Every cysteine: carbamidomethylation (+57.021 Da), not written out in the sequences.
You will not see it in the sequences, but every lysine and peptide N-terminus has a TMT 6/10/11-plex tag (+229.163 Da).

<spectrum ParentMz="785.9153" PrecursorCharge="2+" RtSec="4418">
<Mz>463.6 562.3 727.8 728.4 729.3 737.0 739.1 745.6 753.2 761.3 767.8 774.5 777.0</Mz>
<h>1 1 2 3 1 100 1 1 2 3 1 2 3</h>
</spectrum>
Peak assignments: 737.0 precursor-H3PO4^2; 777.0 precursor-H2O^2
Leading candidate: AGQENIS[Phospho]VSK
Match probability: 0.85
Alternatives: AGQENISVS[Phospho]K [0.05]
Modifications: phosphorylation on S7; Calculated mass: 1569.8169 Da; Error: -0.6 ppm; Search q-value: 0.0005; From protein: Sodium/potassium-transporting ATPase subunit alpha-2 (Atp1a2, Q6PIE5); Position in protein: 433-442; Organism: Mus musculus; Neutral mass: 1569.816 Da

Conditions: The sample was sourced from Mus musculus. The sample: material: striatum; treatment: L-DOPA; extract: phosphopeptide enrichment (Fe-NTA). enzyme=trypsin. Mass spectrometer Orbitrap Fusion, fragmentation CID. Fragment masses are of low resolution, good to about 0.5 m/z.